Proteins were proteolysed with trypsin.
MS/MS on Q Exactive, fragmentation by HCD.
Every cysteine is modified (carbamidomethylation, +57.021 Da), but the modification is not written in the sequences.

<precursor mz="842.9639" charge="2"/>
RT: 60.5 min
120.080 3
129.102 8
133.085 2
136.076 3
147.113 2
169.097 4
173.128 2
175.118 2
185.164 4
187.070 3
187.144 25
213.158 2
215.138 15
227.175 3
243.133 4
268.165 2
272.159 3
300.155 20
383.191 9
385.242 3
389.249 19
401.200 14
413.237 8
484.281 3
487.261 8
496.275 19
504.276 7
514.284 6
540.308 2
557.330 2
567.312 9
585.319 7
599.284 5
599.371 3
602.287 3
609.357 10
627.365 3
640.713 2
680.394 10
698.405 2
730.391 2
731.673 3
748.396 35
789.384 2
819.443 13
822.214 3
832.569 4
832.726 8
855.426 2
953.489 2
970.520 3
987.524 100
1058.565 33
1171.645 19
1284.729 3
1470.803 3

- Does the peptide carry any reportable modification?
  Yes. Reportable: a diglycine remnant of ubiquitin on K14.

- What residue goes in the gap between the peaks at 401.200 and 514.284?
  The gap comes to 113.084. The residue that fits is leucine or isoleucine (L/I), residue mass 113.084.

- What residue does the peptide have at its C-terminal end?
  Lysine (K)

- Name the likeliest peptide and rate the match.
  TIGELLAPAAPFDK[+114.0429]K (99%)

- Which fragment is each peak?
  y8 (987.52) | y5 (748.40) | y9 (1058.57) | a2 (187.14) | internal-IGE (300.16) | b5-H2O (496.28) | y10 (1171.65) | y2 (389.25) | b2 (215.14) | b4 (401.20) | y6 (819.44) | b6-H2O (609.36) | b7-H2O (680.39) | b4-H2O (383.19) | internal-IGEL (413.24) | y1-H2O (129.10) | y3 (504.28) | b5 (514.28) | internal-PAAPFD (599.28) | internal-AP (169.10) | internal-EL (243.13) | internal-PFDK[+114.0429] (602.29) | b3 (272.16) | internal-GE (187.07) | Imm-F (120.08) | y11 (1284.73) | y13 (1470.80) | internal-LL (227.18) | a6 (599.37) | b6 (627.37) | b7 (698.41) | y5-H2O (730.39) | y1 (147.11)

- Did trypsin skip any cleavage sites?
  No missed cleavages.